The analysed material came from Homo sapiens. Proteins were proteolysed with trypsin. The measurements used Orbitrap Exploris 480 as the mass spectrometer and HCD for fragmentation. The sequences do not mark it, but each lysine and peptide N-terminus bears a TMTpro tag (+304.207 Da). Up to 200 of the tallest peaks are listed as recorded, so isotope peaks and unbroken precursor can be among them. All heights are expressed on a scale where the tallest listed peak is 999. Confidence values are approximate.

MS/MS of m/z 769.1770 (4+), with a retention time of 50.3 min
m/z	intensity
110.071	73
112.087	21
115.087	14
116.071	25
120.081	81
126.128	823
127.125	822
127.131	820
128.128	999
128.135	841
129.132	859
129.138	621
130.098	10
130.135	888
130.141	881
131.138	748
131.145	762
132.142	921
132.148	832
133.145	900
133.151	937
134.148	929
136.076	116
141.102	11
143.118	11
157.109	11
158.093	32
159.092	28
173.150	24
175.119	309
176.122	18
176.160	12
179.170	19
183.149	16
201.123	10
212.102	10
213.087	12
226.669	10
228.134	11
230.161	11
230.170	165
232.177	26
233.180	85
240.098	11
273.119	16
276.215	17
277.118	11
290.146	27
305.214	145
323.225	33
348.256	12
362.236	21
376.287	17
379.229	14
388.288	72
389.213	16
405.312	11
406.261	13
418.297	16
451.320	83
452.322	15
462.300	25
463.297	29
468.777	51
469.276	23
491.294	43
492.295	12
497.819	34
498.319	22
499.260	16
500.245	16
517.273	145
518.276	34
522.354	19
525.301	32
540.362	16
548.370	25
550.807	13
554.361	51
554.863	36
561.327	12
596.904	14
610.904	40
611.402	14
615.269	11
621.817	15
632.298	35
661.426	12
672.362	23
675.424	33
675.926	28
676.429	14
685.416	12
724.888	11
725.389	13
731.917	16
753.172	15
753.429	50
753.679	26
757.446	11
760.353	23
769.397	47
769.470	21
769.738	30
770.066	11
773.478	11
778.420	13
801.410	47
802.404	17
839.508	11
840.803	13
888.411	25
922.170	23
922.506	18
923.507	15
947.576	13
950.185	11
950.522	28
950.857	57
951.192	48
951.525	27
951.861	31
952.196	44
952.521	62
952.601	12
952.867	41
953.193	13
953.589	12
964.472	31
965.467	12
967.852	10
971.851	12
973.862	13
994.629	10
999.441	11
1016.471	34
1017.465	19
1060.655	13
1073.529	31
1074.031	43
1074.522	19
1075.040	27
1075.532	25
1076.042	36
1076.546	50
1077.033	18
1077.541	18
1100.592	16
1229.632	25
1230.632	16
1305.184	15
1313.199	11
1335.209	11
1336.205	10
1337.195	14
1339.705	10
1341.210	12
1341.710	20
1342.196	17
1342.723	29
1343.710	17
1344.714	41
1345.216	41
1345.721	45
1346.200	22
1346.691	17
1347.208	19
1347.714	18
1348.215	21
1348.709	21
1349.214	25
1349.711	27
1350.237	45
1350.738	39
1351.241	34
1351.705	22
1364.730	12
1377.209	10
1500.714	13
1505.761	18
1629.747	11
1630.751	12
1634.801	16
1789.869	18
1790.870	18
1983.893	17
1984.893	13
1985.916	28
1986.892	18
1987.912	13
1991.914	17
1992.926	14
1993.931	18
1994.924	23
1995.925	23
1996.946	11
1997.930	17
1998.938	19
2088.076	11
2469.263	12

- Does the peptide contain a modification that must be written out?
  Yes. To be listed: oxidation on M7.

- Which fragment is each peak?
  [(175.12, "y1"), (290.15, "y2"), (389.21, "y3"), (517.27, "y4"), (632.30, "y5"), (760.35, "y6"), (888.41, "y7"), (1016.47, "y8"), (724.89, "y9++"), (491.29, "b1"), (462.30, "b2++"), (994.63, "b3"), (497.82, "b3++"), (554.36, "b4++"), (610.90, "b5++"), (675.42, "b6++"), (157.11, "y1-H2O"), (158.09, "y1-NH3"), (273.12, "y2-NH3"), (499.26, "y4-H2O"), (500.25, "y4-NH3"), (615.27, "y5-NH3"), (999.44, "y8-NH3"), (463.30, "a1"), (753.17, "parent-CH4SO++++"), (112.09, "Imm-R-NH3"), (159.09, "Imm-W"), (305.21, "intact tag"), (126.13, "reporter ion"), (127.13, "reporter ion"), (127.13, "reporter ion"), (128.13, "reporter ion"), (128.14, "reporter ion"), (129.13, "reporter ion"), (129.14, "reporter ion"), (130.14, "reporter ion"), (130.14, "reporter ion"), (131.14, "reporter ion"), (131.15, "reporter ion"), (132.14, "reporter ion"), (132.15, "reporter ion"), (133.15, "reporter ion"), (133.15, "reporter ion"), (134.15, "reporter ion"), (176.12, "y1 M+1"), (492.30, "b1 M+1"), (498.32, "b3++ M+1"), (518.28, "y4 M+1"), (554.86, "b4++ M+1"), (611.40, "b5++ M+1"), (675.93, "b6++ M+1"), (676.43, "b6++ M+2"), (725.39, "y9++ M+1"), (753.43, "parent-CH4SO++++ M+1"), (753.68, "parent-CH4SO++++ M+2"), (1017.47, "y8 M+1")]

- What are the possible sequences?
  WKALIEM[Oxidation]EKQQQDQVDR (0.99)

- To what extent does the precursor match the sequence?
  The expected m/z is 769.1785, making the error -1.9 ppm.

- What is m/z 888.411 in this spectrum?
  mz=888.411; ion=y7; description=the last 7 residues (QQDQVDR), charge 1+

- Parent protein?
  Non-POU domain-containing octamer-binding protein (NONO, Q15233), residues 271 to 287.

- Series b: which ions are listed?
  b1, b2, b3, b4, b5 and b6.